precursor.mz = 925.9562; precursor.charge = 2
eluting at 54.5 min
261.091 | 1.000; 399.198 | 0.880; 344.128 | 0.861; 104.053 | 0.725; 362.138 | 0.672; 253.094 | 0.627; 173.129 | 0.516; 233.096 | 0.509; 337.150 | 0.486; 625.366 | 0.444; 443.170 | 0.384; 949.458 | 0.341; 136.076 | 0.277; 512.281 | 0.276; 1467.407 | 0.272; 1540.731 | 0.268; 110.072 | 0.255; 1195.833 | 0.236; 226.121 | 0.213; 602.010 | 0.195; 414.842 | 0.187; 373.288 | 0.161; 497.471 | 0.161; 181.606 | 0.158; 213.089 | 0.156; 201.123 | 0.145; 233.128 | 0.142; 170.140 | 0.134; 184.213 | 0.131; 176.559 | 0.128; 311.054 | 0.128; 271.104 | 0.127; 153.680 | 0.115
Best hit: METVYDNPYILIHDK - highly likely, 90%
Modified residues: none
Calculated mass: 1849.8920 Da
Backbone bonds with an ion: 5 of 14
Source protein: Chaperonin GroEL (groEL, A0AA87TFM2)
Order not shown by the fragments: M1-E2, V4-I10, H13-K15
What each peak is:
* 399.20 = y3
* 512.28 = y4
* 625.37 = y5
* 261.09 = b2
* 362.14 = b3
* 344.13 = b3-H2O
* 233.10 = a2
* 173.13 = internal-TV-CO
* 201.12 = internal-TV
* 253.09 = internal-HD
* 104.05 = imm M
* 110.07 = imm H
* 136.08 = imm Y

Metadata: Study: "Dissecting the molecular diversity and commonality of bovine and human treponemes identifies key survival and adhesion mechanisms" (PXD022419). The sample: material: cell pellet. Peptides were generated by digestion with trypsin. The instrument was Q Exactive.